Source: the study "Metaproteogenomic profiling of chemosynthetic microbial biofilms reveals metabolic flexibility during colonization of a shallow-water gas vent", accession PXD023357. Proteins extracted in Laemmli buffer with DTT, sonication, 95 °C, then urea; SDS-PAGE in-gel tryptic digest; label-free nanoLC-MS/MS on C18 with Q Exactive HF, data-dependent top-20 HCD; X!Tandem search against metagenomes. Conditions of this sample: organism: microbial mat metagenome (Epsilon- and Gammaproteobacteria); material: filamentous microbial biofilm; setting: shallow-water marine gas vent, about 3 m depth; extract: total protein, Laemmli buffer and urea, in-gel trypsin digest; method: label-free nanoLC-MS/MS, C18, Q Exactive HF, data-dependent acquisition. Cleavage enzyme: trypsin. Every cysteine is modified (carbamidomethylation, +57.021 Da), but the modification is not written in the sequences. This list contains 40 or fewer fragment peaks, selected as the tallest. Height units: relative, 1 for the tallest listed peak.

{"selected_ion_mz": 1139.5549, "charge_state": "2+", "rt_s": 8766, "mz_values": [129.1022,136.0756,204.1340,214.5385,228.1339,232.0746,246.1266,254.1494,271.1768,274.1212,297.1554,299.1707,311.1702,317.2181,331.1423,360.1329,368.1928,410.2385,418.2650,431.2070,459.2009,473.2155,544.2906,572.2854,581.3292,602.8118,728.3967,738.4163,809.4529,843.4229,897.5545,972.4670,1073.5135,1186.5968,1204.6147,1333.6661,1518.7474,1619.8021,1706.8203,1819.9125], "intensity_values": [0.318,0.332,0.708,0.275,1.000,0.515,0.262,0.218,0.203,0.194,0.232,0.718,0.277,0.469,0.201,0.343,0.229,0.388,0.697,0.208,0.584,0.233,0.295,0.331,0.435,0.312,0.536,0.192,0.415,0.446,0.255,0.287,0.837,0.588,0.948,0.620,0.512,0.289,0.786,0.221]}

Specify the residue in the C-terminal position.
The residue is lysine (K).

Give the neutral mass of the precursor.
It comes to 2277.095 Da, via (m/z − 1.00728) × 2.

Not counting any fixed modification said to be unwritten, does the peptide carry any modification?
No modifications to list.

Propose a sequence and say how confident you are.
GAVACISTGQFLTEDFYTLGK
P(correct): 99%
Could also be: nothing close

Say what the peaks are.
b3 228.13, y9 1073.51, y15 1706.82, b4 299.17, y2 204.13, y4 418.27, y11 1333.67, y10 1186.60, b5 459.20, y6 728.40, int AC 232.07, y13 1518.75, y3 317.22, y7 843.42, y5 581.33, imm(Y) 136.08, b6 572.29, y1-H2O 129.10, a6 544.29, y14 1619.80, y8 972.47, int CI-CO 246.13, y16 1819.91, a5 431.21, a4 271.18, int VAC 331.14, int CI 274.12

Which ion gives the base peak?
It is b3 at m/z 228.1339: the first 3 residues (GAV), charge 1+.